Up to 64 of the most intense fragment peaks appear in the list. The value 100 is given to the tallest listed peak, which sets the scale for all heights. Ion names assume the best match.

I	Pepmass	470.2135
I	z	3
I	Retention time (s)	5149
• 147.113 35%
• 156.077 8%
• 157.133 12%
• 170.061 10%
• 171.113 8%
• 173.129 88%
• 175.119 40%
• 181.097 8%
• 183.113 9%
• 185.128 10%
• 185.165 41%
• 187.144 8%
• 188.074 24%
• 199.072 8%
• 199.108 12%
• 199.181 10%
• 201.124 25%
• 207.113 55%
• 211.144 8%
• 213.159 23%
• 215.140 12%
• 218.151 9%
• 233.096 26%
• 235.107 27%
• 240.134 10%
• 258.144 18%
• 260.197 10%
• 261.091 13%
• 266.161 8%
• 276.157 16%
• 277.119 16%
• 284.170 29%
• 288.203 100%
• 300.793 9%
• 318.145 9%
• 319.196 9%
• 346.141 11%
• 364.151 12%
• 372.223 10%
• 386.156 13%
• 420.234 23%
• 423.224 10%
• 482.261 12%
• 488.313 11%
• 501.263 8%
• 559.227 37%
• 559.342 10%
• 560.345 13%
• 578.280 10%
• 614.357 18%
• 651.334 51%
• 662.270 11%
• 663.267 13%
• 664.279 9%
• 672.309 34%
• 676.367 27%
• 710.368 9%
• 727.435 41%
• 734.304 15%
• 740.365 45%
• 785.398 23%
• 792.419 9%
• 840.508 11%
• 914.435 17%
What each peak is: 147.113 y1+ +K, 284.170 y2+ +H, 559.227 y4+ +C[Carbamidomethyl]D, 672.309 y5+ +L, 785.398 y6+ +L, 914.435 y7+ +E, 261.091 b2+ +ME, 266.161 y2-H2O+, 233.096 a2+
Candidate peptides: {"MESFELLC[Carbamidomethyl]DHK": "secure"}
Elemental formula: C60H93N15O20S2 | Matched intensity: 17% | Bonds covered: 7 of 10 | Measured neutral mass: 1407.619 Da | Order not fixed by the main ion series: M1-E2, S3-F4, C8-D9

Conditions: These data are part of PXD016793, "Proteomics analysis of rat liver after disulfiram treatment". The sample comes from Rattus norvegicus. The study asks how long-term dietary disulfiram changes the liver proteome in relation to its anti-obesity effects. Male Sprague-Dawley rats were fed standard diet alone or supplemented with a low or high dose of disulfiram for 12 weeks (8 per group). Livers were analysed by label-free proteomics. The proteins were cleaved with trypsin. Instrument and fragmentation method: Q Exactive, HCD.